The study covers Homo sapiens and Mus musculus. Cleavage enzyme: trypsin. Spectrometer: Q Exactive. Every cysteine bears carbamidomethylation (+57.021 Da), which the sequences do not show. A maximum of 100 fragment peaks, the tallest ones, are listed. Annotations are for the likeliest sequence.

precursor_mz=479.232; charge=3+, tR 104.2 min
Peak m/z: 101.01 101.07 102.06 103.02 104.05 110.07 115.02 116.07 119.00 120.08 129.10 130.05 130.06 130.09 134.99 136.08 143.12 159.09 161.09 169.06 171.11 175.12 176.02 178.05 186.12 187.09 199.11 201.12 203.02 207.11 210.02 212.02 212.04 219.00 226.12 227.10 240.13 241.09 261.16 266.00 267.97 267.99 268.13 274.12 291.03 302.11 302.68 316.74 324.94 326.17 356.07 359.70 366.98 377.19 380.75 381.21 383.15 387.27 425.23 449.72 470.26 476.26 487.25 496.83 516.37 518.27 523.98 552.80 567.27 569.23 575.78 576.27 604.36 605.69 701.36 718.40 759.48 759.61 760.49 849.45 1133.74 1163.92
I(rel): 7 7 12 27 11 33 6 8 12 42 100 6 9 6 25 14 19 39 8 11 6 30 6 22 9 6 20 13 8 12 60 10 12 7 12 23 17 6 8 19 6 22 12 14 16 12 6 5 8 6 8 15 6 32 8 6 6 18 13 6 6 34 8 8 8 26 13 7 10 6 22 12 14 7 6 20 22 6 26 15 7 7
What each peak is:
102.06 a1
104.05 imm. M
159.09 imm. W
169.06 b2-18
175.12 y1
268.13 b3-18
302.68 y5^2
359.70 y6^2
377.19 y3
383.15 b4-18
425.23 y7^2
476.26 y4
518.27 y8^2
567.27 y9-17^2
569.23 b5-18
575.78 y9^2
604.36 y5
701.36 y6-17
718.40 y6
849.45 y7
Matches:
#1 EGVDWMNKVMAR [99%]
Chemical formula: C61H98N18O18S2; Calculated mass: 1434.6748 Da; Explained intensity: 28%; Backbone bonds with an ion: 8 of 11; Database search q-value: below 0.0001; Order not shown by the fragments: E1-V3, M10-A11